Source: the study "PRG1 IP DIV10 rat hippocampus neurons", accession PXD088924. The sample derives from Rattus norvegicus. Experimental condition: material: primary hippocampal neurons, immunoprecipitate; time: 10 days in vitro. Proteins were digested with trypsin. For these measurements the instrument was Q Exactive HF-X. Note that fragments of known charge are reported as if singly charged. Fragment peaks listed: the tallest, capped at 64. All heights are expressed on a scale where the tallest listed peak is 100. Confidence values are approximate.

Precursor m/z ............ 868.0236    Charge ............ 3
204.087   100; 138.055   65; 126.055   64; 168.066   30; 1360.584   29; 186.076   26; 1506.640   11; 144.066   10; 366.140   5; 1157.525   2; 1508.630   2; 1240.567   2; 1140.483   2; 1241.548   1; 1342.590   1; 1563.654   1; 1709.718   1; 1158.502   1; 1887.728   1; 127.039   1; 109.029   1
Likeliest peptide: M(ox)TASC(cam)YSRC(cam)SHYSHDHFHFR 60%
Observed mass: 2601.049 Da
Assignments: -